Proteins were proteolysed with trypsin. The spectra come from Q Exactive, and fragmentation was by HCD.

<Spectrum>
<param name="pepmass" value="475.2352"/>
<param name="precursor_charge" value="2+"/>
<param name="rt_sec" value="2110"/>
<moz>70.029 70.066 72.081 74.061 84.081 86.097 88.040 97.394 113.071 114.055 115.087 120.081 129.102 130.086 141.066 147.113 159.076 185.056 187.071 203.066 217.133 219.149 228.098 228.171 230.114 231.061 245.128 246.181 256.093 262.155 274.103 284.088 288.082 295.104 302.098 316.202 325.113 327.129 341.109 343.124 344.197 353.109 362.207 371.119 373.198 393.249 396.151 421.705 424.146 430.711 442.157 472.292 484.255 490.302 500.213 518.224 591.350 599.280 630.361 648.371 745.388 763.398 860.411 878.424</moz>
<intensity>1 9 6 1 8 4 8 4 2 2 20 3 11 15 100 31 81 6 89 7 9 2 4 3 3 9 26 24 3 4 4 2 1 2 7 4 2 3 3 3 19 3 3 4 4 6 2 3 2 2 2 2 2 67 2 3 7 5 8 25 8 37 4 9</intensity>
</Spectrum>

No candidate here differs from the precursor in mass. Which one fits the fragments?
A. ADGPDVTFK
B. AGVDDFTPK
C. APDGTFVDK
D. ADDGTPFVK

D. How many b and y ions does each candidate match? 4 for A, 2 for B, 2 for C and 10 for D.

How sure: confident
What each peak is: immonium P (70.066) | immonium V (72.081) | immonium T (74.061) | immonium K-NH3 (84.081) | immonium D (88.040) | immonium F (120.081) | y1-H2O (129.102) | y1-NH3 (130.086) | y1 (147.113) | a2 (159.076) | b2 (187.071) | int. DD-CO (203.066) | int. PF-CO (217.133) | y2-H2O (228.171) | int. DD (231.061) | int. PF (245.128) | y2 (246.181) | a3 (274.103) | b3-H2O (284.088) | int. DDG (288.082) | b3 (302.098) | b4-H2O (341.109) | int. PFV (344.197) | y7-H2O^2+ (373.198) | y3 (393.249) | y8-H2O^2+ (430.711) | b5-H2O (442.157) | y4-H2O (472.292) | y4 (490.302) | y5 (591.350) | y6-H2O (630.361) | y6 (648.371) | y7-H2O (745.388) | y7 (763.398) | y8-H2O (860.411) | y8 (878.424)